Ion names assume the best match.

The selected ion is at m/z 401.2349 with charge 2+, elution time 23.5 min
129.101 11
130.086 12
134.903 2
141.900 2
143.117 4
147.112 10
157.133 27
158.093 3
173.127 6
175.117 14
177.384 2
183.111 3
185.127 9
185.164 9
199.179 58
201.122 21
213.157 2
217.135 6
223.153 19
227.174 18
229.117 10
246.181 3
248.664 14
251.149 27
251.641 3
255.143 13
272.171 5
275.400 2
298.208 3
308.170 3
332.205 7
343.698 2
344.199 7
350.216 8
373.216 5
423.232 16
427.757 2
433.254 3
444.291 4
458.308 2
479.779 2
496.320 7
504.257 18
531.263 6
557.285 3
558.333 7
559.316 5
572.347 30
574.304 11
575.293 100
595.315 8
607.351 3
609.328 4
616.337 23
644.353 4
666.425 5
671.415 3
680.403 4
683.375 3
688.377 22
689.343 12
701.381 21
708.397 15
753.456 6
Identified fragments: 175.117 -> y1 +R, 272.171 -> y2 +P, 373.216 -> y3 +T, 504.257 -> y4 +M, 575.293 -> y5 +A, 688.377 -> y6 +L, 227.174 -> b2 +LL, 298.208 -> b3 +A, 158.093 -> y1-NH3, 255.143 -> y2-NH3, 557.285 -> y5-H2O, 199.179 -> a2
ID: LLAMTPR [almost certain, 99%]
Modifications: none
Residues whose order the peaks leave open: none

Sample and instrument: Enzyme used for proteolysis: trypsin. The peptide ions were fragmented by HCD; the mass spectrometer was Orbitrap Exploris 480.